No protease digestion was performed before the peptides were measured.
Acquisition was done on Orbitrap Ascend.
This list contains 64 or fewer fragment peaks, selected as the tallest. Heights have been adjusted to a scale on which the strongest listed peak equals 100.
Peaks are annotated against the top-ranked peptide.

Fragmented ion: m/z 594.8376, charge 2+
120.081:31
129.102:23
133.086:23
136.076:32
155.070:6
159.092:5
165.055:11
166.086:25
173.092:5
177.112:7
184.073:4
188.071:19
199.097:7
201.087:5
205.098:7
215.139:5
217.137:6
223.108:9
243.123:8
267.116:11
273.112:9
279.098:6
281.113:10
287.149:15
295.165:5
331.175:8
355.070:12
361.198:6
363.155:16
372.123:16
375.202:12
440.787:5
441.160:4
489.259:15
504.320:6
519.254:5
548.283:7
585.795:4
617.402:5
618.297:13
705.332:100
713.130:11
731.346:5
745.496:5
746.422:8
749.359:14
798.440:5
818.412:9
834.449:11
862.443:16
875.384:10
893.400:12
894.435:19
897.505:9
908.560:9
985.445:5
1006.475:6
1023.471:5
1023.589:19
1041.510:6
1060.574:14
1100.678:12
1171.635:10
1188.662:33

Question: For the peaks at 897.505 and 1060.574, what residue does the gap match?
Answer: Spacing 163.069 -> tyrosine (Y), residue mass 163.063.

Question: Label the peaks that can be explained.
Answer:
ion	m/z
immonium F	120.081
immonium Y	136.076
y_1	166.086
y_2	281.113
YVKI internal	504.320
b_6	745.496
y_6	798.440
y_7	897.505
b_7	908.560
b_8	1023.589
y_8	1060.574
p	1188.662

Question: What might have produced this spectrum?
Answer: KYVKILYDF
Reliability: confident, 99%

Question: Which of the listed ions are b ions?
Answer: b6, b7 and b8.

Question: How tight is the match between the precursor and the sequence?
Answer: The calculated m/z is 594.8368, so the error is +1.3 ppm.

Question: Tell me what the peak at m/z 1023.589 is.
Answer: The peak at m/z 1023.589 comes from b_8, that is, the first 8 residues (KYVKILYD), charge 1+.

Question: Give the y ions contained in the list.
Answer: y1, y2, y6, y7 and y8.